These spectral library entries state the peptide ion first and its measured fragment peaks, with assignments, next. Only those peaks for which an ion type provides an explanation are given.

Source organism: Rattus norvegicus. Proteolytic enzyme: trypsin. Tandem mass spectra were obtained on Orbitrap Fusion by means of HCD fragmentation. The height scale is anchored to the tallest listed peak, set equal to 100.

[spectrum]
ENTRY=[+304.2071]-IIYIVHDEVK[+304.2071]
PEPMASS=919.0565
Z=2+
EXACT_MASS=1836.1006
# Product m/z | abundance | annotation
305.214 | 50 | intact tag
390.303 | 39 | a1
418.298 | 100 | b1
451.319 | 57 | y1
481.204 | 10 | int. VHDE
531.382 | 57 | b2
550.388 | 19 | y2
666.450 | 7 | a3
679.430 | 27 | y3
694.445 | 66 | b3
794.457 | 24 | y4
807.529 | 48 | b4
906.597 | 35 | b5
931.515 | 41 | y5
1030.584 | 23 | y6
1143.667 | 8 | y7
1158.682 | 11 | b7
1287.725 | 10 | b8
1306.734 | 9 | y8
1419.813 | 8 | y9
Confidence: 0.99

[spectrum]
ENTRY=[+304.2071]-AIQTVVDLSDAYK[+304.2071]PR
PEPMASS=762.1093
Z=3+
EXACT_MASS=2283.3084
# Product m/z | abundance | annotation
136.076 | 18 | immonium Y
175.119 | 22 | y1
201.123 | 12 | int. TV
242.150 | 14 | int. IQ
272.172 | 43 | y2
305.214 | 42 | intact tag
348.257 | 28 | a1
376.252 | 100 | b1
469.791 | 78 | y5++
489.335 | 80 | b2
617.394 | 53 | b3
627.362 | 43 | y8++
700.431 | 29 | b4-H2O
718.442 | 62 | b4
817.510 | 28 | b5
867.536 | 15 | y4
916.578 | 12 | b6
938.574 | 60 | y5
1031.604 | 31 | b7
1053.599 | 18 | y6
1140.632 | 38 | y7
1253.717 | 40 | y8
1368.745 | 46 | y9
1467.812 | 39 | y10
1667.928 | 18 | y12
Confidence: 0.99

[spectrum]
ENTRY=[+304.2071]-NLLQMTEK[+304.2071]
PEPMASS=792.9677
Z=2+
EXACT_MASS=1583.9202
# Product m/z | abundance | annotation
305.214 | 41 | intact tag
391.263 | 10 | a1
419.257 | 100 | b1
451.320 | 70 | y1
504.347 | 33 | a2
532.341 | 84 | b2
562.352 | 8 | y2-H2O
580.362 | 26 | y2
617.430 | 17 | a3
645.425 | 76 | b3
681.410 | 45 | y3
745.490 | 11 | a4
773.484 | 69 | b4
784.455 | 10 | prec-NH3++
812.451 | 48 | y4
904.524 | 31 | b5
922.497 | 6 | y5-H2O
923.484 | 14 | y5-NH3
940.509 | 27 | y5
1005.571 | 16 | b6
1053.594 | 17 | y6
1116.603 | 7 | b7-H2O
1134.615 | 13 | b7
1166.676 | 12 | y7
Confidence: 0.99

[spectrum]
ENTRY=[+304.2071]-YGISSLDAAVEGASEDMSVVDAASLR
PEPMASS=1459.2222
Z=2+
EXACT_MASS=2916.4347
# Product m/z | abundance | annotation
158.092 | 5 | y1-NH3
175.119 | 23 | y1
271.176 | 5 | y2-NH3
288.203 | 6 | y2
305.214 | 21 | intact tag
358.208 | 5 | y3-NH3
375.235 | 6 | y3
440.283 | 23 | a1
446.272 | 7 | y4
468.277 | 51 | b1
517.309 | 100 | y5
525.299 | 41 | b2
610.388 | 21 | a3
632.335 | 13 | y6
638.382 | 33 | b3
707.405 | 4 | b4-H2O
725.414 | 17 | b4
731.404 | 8 | y7
812.447 | 15 | b5
830.471 | 5 | y8
907.520 | 6 | b6-H2O
917.504 | 8 | y9
925.529 | 9 | b6
1040.557 | 30 | b7
1048.544 | 29 | y10
1111.595 | 12 | b8
1182.630 | 9 | b9
1183.634 | 13 | b9 13C
1281.700 | 8 | b10
1507.702 | 8 | y15
1636.741 | 6 | y16
1637.748 | 7 | y16 13C
1877.892 | 5 | y19
1878.889 | 8 | y19 13C
Confidence: 0.99